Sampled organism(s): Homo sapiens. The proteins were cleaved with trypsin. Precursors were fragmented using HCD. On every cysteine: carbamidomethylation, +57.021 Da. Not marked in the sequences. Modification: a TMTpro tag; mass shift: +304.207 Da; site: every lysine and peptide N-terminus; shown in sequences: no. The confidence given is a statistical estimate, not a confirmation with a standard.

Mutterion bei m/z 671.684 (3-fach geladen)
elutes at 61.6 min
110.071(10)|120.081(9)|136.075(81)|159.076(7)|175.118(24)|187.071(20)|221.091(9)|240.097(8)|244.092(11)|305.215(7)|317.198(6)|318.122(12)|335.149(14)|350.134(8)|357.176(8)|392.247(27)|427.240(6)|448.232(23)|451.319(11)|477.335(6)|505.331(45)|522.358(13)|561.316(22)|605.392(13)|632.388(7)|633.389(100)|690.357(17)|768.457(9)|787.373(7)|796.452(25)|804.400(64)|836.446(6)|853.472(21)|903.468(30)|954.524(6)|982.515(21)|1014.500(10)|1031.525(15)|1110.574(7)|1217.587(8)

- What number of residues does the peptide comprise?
  It contains 14 residues.

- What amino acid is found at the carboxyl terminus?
  Arginine, written R.

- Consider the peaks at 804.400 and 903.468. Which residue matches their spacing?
  The spacing comes out at 99.068. That corresponds to valine (V), residue mass 99.068.

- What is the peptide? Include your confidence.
  1) SLQYGEQVNEILCR (prob. 99%)

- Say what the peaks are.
  633.39  b3
136.08  imm. Y
804.40  y6
505.33  b2
903.47  y7
392.25  b1
796.45  b4
175.12  y1
448.23  y3
561.32  y4
982.52  b6
853.47  b5
187.07  int(GE)
690.36  y5
1031.53  y8
335.15  y2
605.39  a3
318.12  y2-NH3
244.09  int(NE)
1014.50  y8-NH3
221.09  int(YG)
768.46  a4
350.13  int(YGE)
357.18  int(EQV)
1217.59  y10
787.37  y6-NH3
1110.57  b7
305.22  intact tag
159.08  int(GE-CO)
954.52  a6
477.34  a2
836.45  b5-NH3

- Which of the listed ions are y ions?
  y1, y2, y3, y4, y5, y6, y7, y8 and y10.

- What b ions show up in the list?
  b1, b2, b3, b4, b5, b6 and b7.

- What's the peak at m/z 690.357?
  m/z 690.357 is assigned as y5, that is, the last 5 residues (EILCR), charge 1+.